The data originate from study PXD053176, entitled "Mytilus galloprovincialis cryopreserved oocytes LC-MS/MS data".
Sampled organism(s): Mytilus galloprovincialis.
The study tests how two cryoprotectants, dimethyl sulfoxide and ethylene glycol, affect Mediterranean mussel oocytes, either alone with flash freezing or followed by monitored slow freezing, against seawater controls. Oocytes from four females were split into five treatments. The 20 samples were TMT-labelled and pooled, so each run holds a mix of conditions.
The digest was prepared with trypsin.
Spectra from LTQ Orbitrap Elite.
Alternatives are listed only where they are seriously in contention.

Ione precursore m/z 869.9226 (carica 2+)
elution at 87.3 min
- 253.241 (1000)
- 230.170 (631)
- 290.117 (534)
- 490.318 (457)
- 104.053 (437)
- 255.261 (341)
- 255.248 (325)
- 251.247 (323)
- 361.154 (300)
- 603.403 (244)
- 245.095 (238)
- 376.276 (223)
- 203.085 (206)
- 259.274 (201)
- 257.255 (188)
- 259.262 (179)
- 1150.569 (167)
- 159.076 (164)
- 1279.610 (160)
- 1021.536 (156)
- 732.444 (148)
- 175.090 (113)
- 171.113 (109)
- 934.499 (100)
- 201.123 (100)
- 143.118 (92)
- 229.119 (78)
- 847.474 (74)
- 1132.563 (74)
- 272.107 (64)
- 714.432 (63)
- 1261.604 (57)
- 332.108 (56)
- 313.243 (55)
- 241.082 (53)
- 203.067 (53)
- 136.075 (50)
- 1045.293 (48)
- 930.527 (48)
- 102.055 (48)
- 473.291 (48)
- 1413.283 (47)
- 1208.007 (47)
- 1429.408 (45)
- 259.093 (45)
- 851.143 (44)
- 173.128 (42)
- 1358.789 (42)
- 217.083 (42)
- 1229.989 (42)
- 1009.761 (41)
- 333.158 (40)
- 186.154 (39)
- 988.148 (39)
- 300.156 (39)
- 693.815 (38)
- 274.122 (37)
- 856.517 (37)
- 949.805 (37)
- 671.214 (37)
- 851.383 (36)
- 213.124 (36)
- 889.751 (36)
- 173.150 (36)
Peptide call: SAMAVEESSDEINK(+229.16)
Estimated probability: 0.99
PTMs: a TMT 6/10/11-plex tag on K14; Error: +0.7 ppm; Bonds covered: 12 of 13; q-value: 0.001; From protein: VWFD domain-containing protein (MGAL_10B092382A, A0A8B6HNF8); Neutral mass: 1737.831 Da
Ion assignments: 376.276 -> y1; 490.318 -> y2; 603.403 -> y3; 732.444 -> y4; 847.474 -> y5; 934.499 -> y6; 1021.536 -> y7; 1150.569 -> y8; 1279.610 -> y9; 159.076 -> b2; 290.117 -> b3; 361.154 -> b4; 473.291 -> y2-NH3; 714.432 -> y4-H2O; 1132.563 -> y8-H2O; 1261.604 -> y9-H2O; 272.107 -> b3-H2O; 333.158 -> a4; 274.122 -> int(AMA); 300.156 -> int(AVE); 332.108 -> int(SDE); 102.055 -> imm E; 104.053 -> imm M; 230.170 -> whole tag